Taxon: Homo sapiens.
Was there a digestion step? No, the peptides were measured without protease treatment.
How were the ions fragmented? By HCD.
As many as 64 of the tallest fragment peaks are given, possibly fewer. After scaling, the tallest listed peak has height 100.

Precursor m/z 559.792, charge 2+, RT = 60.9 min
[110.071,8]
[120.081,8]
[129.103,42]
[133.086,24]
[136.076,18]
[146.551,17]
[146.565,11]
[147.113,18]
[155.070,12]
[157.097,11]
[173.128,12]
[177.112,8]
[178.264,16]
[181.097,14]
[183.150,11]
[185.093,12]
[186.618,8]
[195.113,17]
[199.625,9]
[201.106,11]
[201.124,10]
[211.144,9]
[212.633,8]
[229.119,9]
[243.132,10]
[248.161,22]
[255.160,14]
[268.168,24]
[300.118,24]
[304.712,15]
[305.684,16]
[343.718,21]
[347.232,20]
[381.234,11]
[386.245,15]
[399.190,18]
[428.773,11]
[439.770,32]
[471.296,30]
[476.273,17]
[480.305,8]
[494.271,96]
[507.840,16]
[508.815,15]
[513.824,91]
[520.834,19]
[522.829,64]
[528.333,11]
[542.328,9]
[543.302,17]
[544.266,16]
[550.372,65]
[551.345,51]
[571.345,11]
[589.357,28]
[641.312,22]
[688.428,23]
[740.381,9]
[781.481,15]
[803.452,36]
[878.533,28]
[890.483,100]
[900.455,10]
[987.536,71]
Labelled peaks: y8 (890.483); y9++ (494.271); y9 (987.536); y1-H2O (129.103); y7 (803.452); y5 (589.357); PSD internal (300.118); y6 (688.428); y2 (248.161); PSDVLE internal (641.312); y3 (347.232); PSDV internal (399.190); y1 (147.113); y4 (476.273); y5-H2O (571.345); a2 (201.106)
Assignment: MPSDVLEVTK
Match confidence: 0.99
Other contenders: n/a
Mods: none | Molecular formula: C48H83N11O17S | Calculated mass: 1117.5689 Da | Bond coverage: 9 of 9 | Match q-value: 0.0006 | Protein: Eukaryotic initiation factor 4A-I (EIF4A1, P60842) | Observed mass: 1117.569 Da | Order not shown by the fragments: none